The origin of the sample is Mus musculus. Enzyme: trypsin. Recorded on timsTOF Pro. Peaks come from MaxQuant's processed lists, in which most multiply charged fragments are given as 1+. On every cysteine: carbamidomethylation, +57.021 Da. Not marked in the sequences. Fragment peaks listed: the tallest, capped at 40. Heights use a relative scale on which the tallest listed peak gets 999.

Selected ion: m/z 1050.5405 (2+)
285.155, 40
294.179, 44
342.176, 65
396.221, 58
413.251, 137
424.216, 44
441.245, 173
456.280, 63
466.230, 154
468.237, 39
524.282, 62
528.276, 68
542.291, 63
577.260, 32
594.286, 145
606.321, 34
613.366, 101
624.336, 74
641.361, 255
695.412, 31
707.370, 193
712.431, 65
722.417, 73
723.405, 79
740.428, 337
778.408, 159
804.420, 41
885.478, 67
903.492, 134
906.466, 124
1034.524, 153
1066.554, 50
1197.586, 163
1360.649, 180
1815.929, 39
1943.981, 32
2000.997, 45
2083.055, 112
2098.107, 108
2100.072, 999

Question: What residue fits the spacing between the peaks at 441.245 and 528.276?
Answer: The observed gap, 87.031, agrees with the residue mass of serine (S), 87.032.

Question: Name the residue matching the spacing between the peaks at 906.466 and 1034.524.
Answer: Subtraction gives 128.058, which matches the residue mass of glutamine (Q) (128.059).

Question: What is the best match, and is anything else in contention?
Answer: VGQGVSLVYYQQALQGDFK, firm

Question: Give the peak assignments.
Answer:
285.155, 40 b3
294.179, 44 y2
342.176, 65 b4
396.221, 58 ?
413.251, 137 a5
424.216, 44 b5-NH3
441.245, 173 b5
456.280, 63 ?
466.230, 154 y4
468.237, 39 ?
524.282, 62 ?
528.276, 68 b6
542.291, 63 ?
577.260, 32 y5-NH3
594.286, 145 y5
606.321, 34 ?
613.366, 101 a7
624.336, 74 b7-NH3
641.361, 255 b7
695.412, 31 ?
707.370, 193 y6
712.431, 65 a8
722.417, 73 b8-H2O
723.405, 79 b8-NH3
740.428, 337 b8
778.408, 159 y7
804.420, 41 ?
885.478, 67 b9-H2O
903.492, 134 b9
906.466, 124 y8
1034.524, 153 y9
1066.554, 50 b10
1197.586, 163 y10
1360.649, 180 y11
1815.929, 39 y16
1943.981, 32 y17
2000.997, 45 y18
2083.055, 112 ?
2098.107, 108 ?
2100.072, 999 parent

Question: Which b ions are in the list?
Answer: b3, b4, b5, b6, b7, b8, b9 and b10.